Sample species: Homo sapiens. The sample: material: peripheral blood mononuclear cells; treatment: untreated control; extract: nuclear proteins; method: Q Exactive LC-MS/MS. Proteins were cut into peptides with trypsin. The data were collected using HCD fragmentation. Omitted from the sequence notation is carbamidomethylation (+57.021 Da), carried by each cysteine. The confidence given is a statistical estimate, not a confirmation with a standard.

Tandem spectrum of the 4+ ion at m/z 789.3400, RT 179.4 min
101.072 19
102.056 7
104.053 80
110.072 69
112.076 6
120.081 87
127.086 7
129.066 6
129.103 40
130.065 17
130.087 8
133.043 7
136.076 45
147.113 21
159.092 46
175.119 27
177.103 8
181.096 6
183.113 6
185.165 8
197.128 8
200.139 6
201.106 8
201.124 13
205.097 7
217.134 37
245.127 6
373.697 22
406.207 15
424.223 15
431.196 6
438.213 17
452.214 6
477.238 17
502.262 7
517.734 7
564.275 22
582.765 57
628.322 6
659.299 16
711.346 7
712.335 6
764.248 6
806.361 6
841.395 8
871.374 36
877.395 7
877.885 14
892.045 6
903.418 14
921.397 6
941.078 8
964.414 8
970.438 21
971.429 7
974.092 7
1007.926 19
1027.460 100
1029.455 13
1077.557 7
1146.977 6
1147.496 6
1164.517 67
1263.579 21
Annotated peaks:
175.119 y1
406.207 y4
477.238 y5
564.275 y6
711.346 y7
871.374 y8
970.438 y9
1027.460 y10
1164.517 y11
582.765 y11^2
1263.579 y12
877.395 y16^2
964.414 y18^2
1007.926 y19^2
245.127 y2-17
1147.496 y11-17
177.103 internal FG-28
205.097 internal FG
431.196 internal PFGE
102.056 immonium E
104.053 immonium M
110.072 immonium H
120.081 immonium F
133.043 immonium C(cam)
159.092 immonium W
Peptide call: [+42.0106]-MPFGELM[+15.9949]FESSSSCGWVHGVCFSASGSR, 0.75; [+42.0106]-M[+15.9949]PFGELMFESSSSCGWVHGVCFSASGSR, 0.15
Positional isomers that this scan does not fully resolve.
Neutral mass: 3153.331 Da